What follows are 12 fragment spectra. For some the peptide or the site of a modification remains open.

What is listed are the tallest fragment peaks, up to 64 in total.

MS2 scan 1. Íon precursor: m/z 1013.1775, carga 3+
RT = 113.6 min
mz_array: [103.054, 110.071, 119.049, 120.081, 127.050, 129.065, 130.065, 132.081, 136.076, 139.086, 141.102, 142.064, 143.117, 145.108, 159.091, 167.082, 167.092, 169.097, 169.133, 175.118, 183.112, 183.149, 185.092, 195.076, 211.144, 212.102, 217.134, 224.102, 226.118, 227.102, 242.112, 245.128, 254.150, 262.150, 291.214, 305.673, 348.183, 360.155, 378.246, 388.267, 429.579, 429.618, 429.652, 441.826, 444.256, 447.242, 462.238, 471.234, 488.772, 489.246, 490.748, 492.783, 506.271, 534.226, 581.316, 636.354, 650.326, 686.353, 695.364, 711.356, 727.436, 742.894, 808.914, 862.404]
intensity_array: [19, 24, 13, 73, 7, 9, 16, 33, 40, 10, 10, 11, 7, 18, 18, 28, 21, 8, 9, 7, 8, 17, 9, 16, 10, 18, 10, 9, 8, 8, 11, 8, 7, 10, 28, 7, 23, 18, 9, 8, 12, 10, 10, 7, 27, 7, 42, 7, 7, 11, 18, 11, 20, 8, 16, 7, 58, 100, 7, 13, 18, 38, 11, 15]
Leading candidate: [iTRAQ4plex]-YFK[iTRAQ4plex]PGMPFDLMVFVTNPDGSPAYR (strong)
Assignments:
y1: 175.118
y4: 506.271
y6: 650.326
y8: 862.404
b3: 727.436
b9^2: 686.353
b10^2: 742.894
y4-NH3: 489.246
y4-NH3^2: 245.128
internal-GSP-H2O: 224.102
internal-GSP: 242.112
internal-PFD: 360.155
imm(F): 120.081
imm(Y): 136.076
cleaved tag: 145.108

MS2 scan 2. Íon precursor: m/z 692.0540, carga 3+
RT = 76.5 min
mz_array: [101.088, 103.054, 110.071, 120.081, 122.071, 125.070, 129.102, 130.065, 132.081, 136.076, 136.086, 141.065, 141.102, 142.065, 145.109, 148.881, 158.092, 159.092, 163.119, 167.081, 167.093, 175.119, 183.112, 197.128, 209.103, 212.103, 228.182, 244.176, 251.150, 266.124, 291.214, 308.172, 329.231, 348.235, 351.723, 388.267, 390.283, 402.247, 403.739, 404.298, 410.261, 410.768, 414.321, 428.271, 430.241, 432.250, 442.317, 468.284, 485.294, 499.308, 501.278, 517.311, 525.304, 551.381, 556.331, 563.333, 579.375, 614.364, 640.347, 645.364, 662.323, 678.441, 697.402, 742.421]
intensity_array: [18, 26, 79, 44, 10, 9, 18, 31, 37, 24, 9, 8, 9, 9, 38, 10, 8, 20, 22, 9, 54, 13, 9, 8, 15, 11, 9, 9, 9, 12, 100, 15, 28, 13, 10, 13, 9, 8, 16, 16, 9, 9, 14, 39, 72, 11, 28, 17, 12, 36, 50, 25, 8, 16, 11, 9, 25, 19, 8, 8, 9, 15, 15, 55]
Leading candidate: [iTRAQ4plex]-ALLHVWAGGPWPQGATLR (very strong)
Assignments:
y1: 175.119
y5: 517.311
y6: 645.364
y7: 742.421
b2: 329.231
b3: 442.317
b4: 579.375
b5: 678.441
b7^2: 468.284
b9^2: 525.304
y1-NH3: 158.092
a3: 414.321
a4: 551.381
internal-GGP: 212.103
imm(H): 110.071
imm(W): 159.092
cleaved tag: 145.109

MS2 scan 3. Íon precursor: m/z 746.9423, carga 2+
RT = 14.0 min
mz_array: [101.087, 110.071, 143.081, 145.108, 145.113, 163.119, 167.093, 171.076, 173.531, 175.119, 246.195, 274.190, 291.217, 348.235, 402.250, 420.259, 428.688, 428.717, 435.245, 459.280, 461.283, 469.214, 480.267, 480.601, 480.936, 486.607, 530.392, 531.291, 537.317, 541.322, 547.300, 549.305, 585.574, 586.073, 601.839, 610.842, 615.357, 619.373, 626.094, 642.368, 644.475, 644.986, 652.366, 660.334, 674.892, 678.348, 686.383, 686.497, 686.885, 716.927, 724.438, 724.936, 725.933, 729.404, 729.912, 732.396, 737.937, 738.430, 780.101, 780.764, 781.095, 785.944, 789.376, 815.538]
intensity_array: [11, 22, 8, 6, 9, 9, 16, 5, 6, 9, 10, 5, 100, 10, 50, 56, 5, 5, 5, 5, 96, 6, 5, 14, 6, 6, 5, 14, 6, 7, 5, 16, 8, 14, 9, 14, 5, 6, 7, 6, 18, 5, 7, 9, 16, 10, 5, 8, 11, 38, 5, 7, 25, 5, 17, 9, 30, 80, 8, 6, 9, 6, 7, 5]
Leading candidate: [iTRAQ4plex]-K[iTRAQ4plex]LREEEEK[iTRAQ4plex] (very strong)
Assignments:
y1: 291.217
y2: 420.259
y3: 549.305
y4: 678.348
b2: 530.392
b3: 686.497
b4: 815.538
b6^2: 537.317
b7^2: 601.839
y1-NH3: 274.190
y2-H2O: 402.250
y3-H2O: 531.291
y4-H2O: 660.334
y5-H2O: 789.376
precursor-H2O^2: 737.937
precursor-NH3^2: 738.430

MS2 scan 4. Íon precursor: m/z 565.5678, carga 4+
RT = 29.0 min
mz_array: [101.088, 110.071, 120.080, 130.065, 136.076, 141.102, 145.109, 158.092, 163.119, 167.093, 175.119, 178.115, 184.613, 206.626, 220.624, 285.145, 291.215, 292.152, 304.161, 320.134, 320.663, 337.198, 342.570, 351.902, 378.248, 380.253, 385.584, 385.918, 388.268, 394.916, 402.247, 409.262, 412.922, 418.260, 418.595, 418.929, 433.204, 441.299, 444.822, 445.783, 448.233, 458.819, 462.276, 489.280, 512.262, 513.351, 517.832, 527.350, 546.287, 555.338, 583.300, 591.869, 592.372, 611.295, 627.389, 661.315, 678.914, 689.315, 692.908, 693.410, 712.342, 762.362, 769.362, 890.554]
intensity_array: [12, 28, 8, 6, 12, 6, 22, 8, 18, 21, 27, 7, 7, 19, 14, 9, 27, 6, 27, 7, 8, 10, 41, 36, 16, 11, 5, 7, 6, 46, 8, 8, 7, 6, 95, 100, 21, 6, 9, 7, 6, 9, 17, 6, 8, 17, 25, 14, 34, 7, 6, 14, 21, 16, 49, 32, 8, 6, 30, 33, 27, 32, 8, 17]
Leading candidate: [iTRAQ4plex]-LK[iTRAQ4plex]NK[iTRAQ4plex]HEAMITDLEER (very strong)
Assignments:
y1: 175.119
y2: 304.161
y3: 433.204
y4: 546.287
y5: 661.315
y6: 762.362
b4^2: 458.819
b5^2: 527.350
b5^3: 351.902
b6^2: 591.869
b6^3: 394.916
b7^2: 627.389
b7^3: 418.595
b8^2: 692.908
b8^3: 462.276
y1-NH3: 158.092
imm(H): 110.071
cleaved tag: 145.109
b7^3 M+1: 418.929
b8^2 M+1: 693.410

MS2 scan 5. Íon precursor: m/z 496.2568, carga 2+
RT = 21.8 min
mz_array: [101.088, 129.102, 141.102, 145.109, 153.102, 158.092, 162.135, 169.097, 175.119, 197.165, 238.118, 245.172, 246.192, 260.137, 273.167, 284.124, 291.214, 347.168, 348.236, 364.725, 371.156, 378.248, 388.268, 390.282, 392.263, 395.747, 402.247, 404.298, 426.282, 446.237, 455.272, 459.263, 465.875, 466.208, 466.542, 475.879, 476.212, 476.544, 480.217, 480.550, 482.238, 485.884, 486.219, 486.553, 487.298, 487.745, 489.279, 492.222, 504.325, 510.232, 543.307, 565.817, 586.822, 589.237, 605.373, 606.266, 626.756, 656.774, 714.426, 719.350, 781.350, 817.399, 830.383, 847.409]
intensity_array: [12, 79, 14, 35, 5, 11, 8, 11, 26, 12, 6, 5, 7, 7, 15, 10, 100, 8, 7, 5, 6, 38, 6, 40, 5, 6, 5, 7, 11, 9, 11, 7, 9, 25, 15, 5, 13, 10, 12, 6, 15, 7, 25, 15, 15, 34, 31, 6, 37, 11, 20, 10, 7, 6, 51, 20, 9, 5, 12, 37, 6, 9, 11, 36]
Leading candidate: [iTRAQ4plex]-QIC[Carbamidomethyl]VGDR (very strong)
Assignments:
y1: 175.119
y3: 347.168
y4: 446.237
y5: 606.266
y6: 719.350
b1: 273.167
b6: 817.399
y1-NH3: 158.092
y5-NH3: 589.237
a1: 245.172
precursor-NH3^2: 487.745
cleaved tag: 145.109

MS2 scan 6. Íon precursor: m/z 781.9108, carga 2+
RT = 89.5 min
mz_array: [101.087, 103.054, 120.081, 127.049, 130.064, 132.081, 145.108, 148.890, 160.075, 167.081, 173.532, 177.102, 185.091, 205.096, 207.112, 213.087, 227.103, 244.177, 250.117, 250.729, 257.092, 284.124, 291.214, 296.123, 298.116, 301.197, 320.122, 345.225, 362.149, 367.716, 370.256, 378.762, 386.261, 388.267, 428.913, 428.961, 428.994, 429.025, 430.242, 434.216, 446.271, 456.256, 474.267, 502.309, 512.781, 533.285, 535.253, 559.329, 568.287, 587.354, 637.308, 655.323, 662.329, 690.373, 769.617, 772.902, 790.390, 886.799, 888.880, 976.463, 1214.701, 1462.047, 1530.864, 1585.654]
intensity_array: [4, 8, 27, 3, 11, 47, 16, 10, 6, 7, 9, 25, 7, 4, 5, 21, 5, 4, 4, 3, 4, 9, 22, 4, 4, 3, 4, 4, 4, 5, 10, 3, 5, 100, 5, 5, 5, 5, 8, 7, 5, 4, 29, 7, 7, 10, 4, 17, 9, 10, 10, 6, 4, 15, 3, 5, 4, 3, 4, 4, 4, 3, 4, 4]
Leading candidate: [iTRAQ4plex]-VTEIWQEVMQR (strong)
Assignments:
y3: 434.216
y4: 533.285
y5: 662.329
y6: 790.390
y7: 976.463
b1: 244.177
b2: 345.225
b3: 474.267
b4: 587.354
b3-H2O: 456.256
a3: 446.271
precursor-H2O^2: 772.902
cleaved tag: 145.108

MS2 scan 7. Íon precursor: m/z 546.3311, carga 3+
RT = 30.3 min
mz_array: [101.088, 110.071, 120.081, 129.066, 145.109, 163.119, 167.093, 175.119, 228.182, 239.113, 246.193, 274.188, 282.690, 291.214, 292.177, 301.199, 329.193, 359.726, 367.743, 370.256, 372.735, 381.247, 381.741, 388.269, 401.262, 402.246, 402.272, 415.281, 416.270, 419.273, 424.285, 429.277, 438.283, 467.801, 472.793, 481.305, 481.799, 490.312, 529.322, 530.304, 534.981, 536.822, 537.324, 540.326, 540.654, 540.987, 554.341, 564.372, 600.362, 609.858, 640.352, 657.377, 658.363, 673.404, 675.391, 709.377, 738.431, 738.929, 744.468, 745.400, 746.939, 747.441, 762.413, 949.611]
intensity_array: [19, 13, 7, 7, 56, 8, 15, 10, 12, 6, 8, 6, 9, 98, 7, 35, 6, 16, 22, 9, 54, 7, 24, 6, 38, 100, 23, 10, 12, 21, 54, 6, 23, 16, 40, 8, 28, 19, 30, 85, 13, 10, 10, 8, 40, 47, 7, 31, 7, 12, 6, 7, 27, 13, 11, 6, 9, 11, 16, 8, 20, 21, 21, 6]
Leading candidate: [iTRAQ4plex]-FK[iTRAQ4plex]PTLSQQQK[iTRAQ4plex] (very strong)
Assignments:
y1: 291.214
y2: 419.273
y4: 675.391
y9^2: 673.404
b1: 292.177
b2: 564.372
b2^2: 282.690
b4^2: 381.741
b5^2: 438.283
b6^2: 481.799
b8^2: 609.858
y1-NH3: 274.188
y2-H2O: 401.262
y2-NH3: 402.246
y3-H2O: 529.322
y3-NH3: 530.304
y4-H2O: 657.377
y4-NH3: 658.363
y5-NH3: 745.400
b4-H2O: 744.468
b4-H2O^2: 372.735
b5-H2O^2: 429.277
b6-H2O^2: 472.793
b7-H2O^2: 536.822
precursor-H2O^3: 540.326
precursor-NH3^3: 540.654
internal-K[iTRAQ4plex]P: 370.256
imm(F): 120.081
cleaved tag: 145.109
b7-H2O^2 M+1: 537.324
precursor-NH3^3 M+1: 540.987

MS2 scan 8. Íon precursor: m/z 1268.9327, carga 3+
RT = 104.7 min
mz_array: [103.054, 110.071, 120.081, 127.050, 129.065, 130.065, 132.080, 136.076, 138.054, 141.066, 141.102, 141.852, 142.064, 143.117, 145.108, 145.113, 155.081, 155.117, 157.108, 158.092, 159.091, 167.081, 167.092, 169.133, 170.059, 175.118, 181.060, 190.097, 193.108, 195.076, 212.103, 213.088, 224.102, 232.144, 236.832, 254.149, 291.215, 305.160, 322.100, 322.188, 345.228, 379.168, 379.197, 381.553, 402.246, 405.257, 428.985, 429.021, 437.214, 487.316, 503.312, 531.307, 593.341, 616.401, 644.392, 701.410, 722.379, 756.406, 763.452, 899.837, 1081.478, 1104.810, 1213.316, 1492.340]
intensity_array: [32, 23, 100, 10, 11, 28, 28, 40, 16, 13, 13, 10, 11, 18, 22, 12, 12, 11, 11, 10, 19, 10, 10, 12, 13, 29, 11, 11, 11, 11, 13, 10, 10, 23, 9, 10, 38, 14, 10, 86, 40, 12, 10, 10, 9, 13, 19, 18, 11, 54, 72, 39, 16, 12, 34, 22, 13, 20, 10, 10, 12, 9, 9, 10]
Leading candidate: [iTRAQ4plex]-SLWIGYSFLM[Oxidation]HTAAGDEGGGQSLVSPGSC[Carbamidomethyl]LEDFR (weak)
Assignments:
y1: 175.118
y2: 322.188
y3: 437.214
b1: 232.144
b2: 345.228
b3: 531.307
b4: 644.392
b5: 701.410
y1-H2O: 157.108
y1-NH3: 158.092
y2-NH3: 305.160
a3: 503.312
internal-AG: 129.065
internal-PG: 155.081
imm(H): 110.071
imm(F): 120.081
imm(Y): 136.076
imm(W): 159.091

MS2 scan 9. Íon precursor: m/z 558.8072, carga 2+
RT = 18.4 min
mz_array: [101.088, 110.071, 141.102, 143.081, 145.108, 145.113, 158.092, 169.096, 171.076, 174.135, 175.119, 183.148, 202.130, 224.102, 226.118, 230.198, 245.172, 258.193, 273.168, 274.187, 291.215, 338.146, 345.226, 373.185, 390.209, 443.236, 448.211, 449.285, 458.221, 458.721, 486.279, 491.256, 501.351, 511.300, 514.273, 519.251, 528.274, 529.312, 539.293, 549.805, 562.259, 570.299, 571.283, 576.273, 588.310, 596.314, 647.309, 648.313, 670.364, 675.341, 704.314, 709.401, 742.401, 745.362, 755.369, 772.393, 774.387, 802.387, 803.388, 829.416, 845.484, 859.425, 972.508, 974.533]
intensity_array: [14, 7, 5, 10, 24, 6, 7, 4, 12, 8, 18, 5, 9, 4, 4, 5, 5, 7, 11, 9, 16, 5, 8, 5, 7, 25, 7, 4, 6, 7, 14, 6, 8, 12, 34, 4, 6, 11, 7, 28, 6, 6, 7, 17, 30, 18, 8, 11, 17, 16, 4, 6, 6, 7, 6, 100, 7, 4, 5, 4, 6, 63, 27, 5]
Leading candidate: [iTRAQ4plex]-LSPSPTSQR (very strong)
Assignments:
y1: 175.119
y3: 390.209
y4: 491.256
y5: 588.310
y6: 675.341
y7: 772.393
y8: 859.425
b1: 258.193
b2: 345.226
b4: 529.312
y1-NH3: 158.092
y3-NH3: 373.185
y5-H2O: 570.299
y5-NH3: 571.283
y7-NH3: 755.369
b4-H2O: 511.300
b6-H2O: 709.401
a1: 230.198
precursor-H2O^2: 549.805
cleaved tag: 145.108

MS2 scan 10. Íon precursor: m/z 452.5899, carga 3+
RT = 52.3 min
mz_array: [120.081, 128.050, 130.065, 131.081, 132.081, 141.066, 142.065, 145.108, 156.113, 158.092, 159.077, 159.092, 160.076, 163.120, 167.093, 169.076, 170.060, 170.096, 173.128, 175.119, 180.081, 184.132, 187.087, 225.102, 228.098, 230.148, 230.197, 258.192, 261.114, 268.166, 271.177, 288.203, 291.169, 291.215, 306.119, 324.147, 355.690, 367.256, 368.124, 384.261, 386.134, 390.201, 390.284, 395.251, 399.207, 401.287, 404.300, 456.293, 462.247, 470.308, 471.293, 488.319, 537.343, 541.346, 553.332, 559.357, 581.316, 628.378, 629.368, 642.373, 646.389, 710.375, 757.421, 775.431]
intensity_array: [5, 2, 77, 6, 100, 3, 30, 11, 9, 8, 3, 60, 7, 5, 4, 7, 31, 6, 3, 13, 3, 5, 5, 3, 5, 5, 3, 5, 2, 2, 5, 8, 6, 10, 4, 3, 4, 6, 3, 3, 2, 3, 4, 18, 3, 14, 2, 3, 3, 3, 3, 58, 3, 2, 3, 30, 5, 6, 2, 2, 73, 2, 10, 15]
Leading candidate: [iTRAQ4plex]-IHWESASLLR (very strong)
Assignments:
y1: 175.119
y2: 288.203
y3: 401.287
y4: 488.319
y5: 559.357
y6: 646.389
y7: 775.431
b1: 258.192
b2: 395.251
b3^2: 291.169
b4: 710.375
b4^2: 355.690
b5^2: 399.207
y1-NH3: 158.092
y2-NH3: 271.177
y3-NH3: 384.261
y4-H2O: 470.308
y4-NH3: 471.293
y5-H2O: 541.346
y6-H2O: 628.378
y6-NH3: 629.368
y7-H2O: 757.421
b5-H2O^2: 390.201
a1: 230.197
a2: 367.256
a3: 553.332
internal-SA-CO: 131.081
internal-SA-H2O: 141.066
internal-SA: 159.077
internal-HW: 324.147
imm(W): 159.092
cleaved tag: 145.108

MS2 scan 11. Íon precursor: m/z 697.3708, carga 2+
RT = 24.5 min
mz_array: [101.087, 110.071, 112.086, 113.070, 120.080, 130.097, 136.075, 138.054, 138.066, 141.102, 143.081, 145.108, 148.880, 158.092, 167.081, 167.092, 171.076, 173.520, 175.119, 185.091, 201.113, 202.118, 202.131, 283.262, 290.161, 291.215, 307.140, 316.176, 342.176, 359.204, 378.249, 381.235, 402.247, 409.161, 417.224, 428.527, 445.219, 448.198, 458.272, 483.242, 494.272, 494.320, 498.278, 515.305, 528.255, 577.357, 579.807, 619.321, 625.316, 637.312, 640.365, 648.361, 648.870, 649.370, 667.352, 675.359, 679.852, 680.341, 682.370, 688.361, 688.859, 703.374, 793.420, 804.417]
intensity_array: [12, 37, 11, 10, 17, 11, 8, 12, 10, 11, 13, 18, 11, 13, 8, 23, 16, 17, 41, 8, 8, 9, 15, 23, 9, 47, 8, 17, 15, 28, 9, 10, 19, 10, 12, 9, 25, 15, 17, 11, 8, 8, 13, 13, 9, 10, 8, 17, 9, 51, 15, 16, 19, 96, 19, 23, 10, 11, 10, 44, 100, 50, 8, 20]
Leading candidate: [iTRAQ4plex]-GNETSFVPSRR (very strong)
Assignments:
y1: 175.119
y4: 515.305
b1: 202.131
b2: 316.176
b3: 445.219
y1-NH3: 158.092
y4-NH3: 498.278
b4-H2O: 528.255
a3: 417.224
precursor-H2O^2: 688.361
precursor-NH3^2: 688.859
imm(R-NH3): 112.086
imm(F): 120.080
cleaved tag: 145.108

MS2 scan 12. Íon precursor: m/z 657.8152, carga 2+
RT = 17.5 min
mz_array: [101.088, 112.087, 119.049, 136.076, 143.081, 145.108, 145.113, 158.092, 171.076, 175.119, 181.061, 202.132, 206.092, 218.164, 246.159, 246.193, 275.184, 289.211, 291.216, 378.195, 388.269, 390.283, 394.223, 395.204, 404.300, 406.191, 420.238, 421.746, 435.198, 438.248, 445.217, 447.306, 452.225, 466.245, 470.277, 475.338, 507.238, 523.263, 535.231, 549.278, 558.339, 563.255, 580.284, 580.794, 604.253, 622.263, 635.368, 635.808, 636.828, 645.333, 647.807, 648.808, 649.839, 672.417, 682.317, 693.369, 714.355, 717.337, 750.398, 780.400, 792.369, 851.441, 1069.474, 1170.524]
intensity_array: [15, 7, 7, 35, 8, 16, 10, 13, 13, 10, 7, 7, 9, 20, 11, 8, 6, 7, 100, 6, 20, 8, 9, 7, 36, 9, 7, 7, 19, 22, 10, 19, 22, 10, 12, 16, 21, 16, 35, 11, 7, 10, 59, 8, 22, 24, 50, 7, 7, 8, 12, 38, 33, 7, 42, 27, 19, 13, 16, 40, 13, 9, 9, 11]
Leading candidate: [iTRAQ4plex]-TC[Carbamidomethyl]ESLGAGGYR (very strong)
Assignments:
y1: 175.119
y3: 395.204
y4: 452.225
y5: 523.263
y6: 580.284
y7: 693.369
y8: 780.400
y10: 1069.474
b1: 246.159
b2: 406.191
b3: 535.231
b4: 622.263
b6: 792.369
y1-NH3: 158.092
y4-NH3: 435.198
y6-NH3: 563.255
b4-H2O: 604.253
b5-H2O: 717.337
a1: 218.164
a2: 378.195
a3: 507.238
precursor-H2O^2: 648.808
imm(R-NH3): 112.087
imm(Y): 136.076

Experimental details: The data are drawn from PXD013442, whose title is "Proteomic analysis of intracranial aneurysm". The sample under study is from Homo sapiens. Conditions of this sample: material: brain vessel tissue; groups in itraq mix: control and three intracranial aneurysm subgroups (pooled). The peptides result from digestion with trypsin. The fragmentation method was HCD, and the measurements were made on LTQ Orbitrap.